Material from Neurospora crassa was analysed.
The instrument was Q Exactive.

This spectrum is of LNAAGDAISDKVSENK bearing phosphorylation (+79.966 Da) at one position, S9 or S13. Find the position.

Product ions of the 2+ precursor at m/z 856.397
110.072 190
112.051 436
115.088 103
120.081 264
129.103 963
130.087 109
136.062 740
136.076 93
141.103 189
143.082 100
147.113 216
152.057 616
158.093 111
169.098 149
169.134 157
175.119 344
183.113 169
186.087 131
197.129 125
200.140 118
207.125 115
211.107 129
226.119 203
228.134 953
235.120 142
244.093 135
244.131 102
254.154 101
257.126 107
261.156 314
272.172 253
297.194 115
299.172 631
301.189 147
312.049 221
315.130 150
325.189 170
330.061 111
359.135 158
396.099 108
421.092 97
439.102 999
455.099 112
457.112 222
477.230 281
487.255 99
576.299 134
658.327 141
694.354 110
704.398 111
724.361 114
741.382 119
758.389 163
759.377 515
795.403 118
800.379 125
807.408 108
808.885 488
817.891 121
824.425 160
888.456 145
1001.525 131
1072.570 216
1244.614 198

S9 carries the modification: LNAAGDAIS(+79.97)DKVSENK. Ion evidence (y4 at 477.230, y5 at 576.299 and y6 at 704.398) fits S9, not S13.

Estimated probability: 0.99
What each peak is:
| m/z | ion |
|---|---|
| 129.103 | y1-H2O |
| 130.087 | y1-NH3 |
| 147.113 | y1 |
| 200.140 | a2 |
| 211.107 | b2-NH3 |
| 228.134 | b2 |
| 244.093 | internal AGD |
| 244.131 | y2-NH3 |
| 257.126 | internal NAA |
| 261.156 | y2 |
| 299.172 | b3 |
| 315.130 | internal AAGD |
| 477.230 | y4 |
| 576.299 | y5 |
| 658.327 | y13-H3PO4²⁺ |
| 704.398 | y6 |
| 795.403 | b9-H3PO4 |
| 807.408 | precursor-H3PO4²⁺ |
| 1001.525 | y9-H3PO4 |
| 1072.570 | y10-H3PO4 |
| 1244.614 | y12-H3PO4 |